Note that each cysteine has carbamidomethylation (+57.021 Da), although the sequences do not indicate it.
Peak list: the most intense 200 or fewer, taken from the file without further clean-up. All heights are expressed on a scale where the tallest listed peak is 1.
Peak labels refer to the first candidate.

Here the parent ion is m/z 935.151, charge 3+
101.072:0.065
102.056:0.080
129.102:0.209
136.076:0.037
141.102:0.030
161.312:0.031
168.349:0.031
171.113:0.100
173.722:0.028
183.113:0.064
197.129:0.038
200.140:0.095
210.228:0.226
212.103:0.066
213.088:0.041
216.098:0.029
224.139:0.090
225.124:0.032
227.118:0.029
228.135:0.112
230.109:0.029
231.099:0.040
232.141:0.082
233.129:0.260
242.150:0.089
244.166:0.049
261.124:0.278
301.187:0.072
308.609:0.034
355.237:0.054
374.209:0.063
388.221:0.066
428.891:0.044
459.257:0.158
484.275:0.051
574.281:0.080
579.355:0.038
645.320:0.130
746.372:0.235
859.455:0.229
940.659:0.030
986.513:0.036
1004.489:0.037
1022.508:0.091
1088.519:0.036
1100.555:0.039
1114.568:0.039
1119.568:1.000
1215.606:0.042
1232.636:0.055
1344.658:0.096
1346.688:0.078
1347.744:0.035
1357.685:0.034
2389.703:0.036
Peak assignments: imm. Q (101.072), imm. E (102.056), y(1)-18 (129.102), imm. Y (136.076), internal-IN-28 (200.140), internal-TE-18 (213.088), internal-SQ (216.098), b(2)-18 (224.139), b(2)-17 (225.124), internal-IN (228.135), internal-TE (231.099), internal-PY-28 (233.129), b(2) (242.150), y(2) (244.166), internal-PY (261.124), y(3) (301.187), b(3) (355.237), internal-LPY (374.209), y(4) (388.221), y(5) (459.257), b(4) (484.275), y(6) (574.281), b(5)-18 (579.355), y(7) (645.320), y(8) (746.372), y(9) (859.455), b(9) (986.513), y(10)-18 (1004.489), y(10) (1022.508), b(10) (1114.568), y(11) (1119.568), b(11) (1215.606), y(12) (1232.636), b(12) (1344.658), y(13) (1346.688)
Proposed sequence: [+42.0106]-AKIELSSSQQTEINLPYITADASGPK [moderate]; or AK[+42.0106]IELSSSQQTEINLPYITADASGPK [very weak]
These differ only in where the modification sits.
Species: Cupriavidus necator

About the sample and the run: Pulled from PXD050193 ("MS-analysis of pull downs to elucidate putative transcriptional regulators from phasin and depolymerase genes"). The sample originates from Cupriavidus necator H16. Recorded for this sample: strain: Re2058/pCB113 (derived from H16); material: promoter pull-down eluate from crude protein extract; medium: mineral salts medium with canola oil and urea; treatment: promoter DNA pull-down. Protease: trypsin. Instrument = Q Exactive HF. Peaks come from MaxQuant's processed lists, in which most multiply charged fragments are given as 1+.